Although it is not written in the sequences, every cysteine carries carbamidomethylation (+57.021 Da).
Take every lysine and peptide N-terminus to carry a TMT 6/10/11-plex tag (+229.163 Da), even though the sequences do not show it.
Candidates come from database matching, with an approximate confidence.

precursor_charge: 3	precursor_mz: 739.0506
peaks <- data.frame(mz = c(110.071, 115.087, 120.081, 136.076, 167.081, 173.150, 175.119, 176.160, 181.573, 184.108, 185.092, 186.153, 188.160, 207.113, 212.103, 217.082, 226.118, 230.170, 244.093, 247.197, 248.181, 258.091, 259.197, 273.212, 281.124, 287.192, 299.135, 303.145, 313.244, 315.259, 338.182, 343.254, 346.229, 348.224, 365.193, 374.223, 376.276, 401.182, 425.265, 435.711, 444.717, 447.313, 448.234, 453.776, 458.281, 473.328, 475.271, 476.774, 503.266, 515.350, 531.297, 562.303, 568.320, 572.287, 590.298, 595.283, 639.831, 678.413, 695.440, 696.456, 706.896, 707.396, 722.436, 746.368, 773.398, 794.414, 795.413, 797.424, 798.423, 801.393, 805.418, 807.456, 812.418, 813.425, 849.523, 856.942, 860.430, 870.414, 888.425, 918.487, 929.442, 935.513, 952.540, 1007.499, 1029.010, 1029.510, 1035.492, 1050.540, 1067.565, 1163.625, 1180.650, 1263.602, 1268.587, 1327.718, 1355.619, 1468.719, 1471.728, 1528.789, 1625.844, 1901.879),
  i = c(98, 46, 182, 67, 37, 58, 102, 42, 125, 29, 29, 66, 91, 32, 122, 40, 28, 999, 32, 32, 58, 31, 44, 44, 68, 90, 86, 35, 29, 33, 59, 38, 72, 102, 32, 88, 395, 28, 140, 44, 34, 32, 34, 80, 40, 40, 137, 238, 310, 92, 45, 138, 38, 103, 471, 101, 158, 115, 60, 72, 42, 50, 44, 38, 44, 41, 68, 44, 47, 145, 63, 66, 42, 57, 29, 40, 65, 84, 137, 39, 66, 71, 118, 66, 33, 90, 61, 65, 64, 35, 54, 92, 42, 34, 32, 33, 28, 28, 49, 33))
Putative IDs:
- GSESPNSFLDQEYRK (99%)
Formula: C91[13C]8H153N23[15N]2O32
Calculated mass: 2214.1323 Da
Organism: Mus musculus
Neutral mass: 2214.130 Da
Explained peaks:
120.081	immonium F
136.076	immonium Y
167.081	int. SP-H2O
184.108	int. PN-CO
185.092	int. SP
212.103	int. PN
217.082	int. SE
230.170	whole tag
244.093	int. DQ
259.197	a1
281.124	int. SPN-H2O
287.192	b1
299.135	int. SPN
346.229	a2
348.224	y3++
374.223	b2
376.276	y1
475.271	a3
476.774	y5++
503.266	b3
515.350	y2-NH3
562.303	a4
572.287	b4-H2O
590.298	b4
678.413	y3-NH3
695.440	y3
773.398	a6
801.393	b6
807.456	y4-NH3
813.425	y11++
856.942	y12++
860.430	a7
870.414	b7-H2O
888.425	b7
935.513	y5-NH3
952.540	y5
1007.499	a8
1035.492	b8
1050.540	y6-NH3
1067.565	y6
1163.625	y7-NH3
1180.650	y7
1263.602	b10
1327.718	y8
1528.789	y10
1625.844	y11

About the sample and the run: The analysed material came from Mus musculus. Conditions of this sample: strain: C57BL/6J background; material: hippocampus; time: postnatal day 20; extract: total proteome (phospho-enrichment flow-through), high-pH reversed-phase fraction; tmt mix: 5 control and 5 Ndr1/2 double knockout hippocampi; fraction: high-pH fraction 4. Digest: trypsin. These are HCD spectra acquired on Orbitrap Eclipse.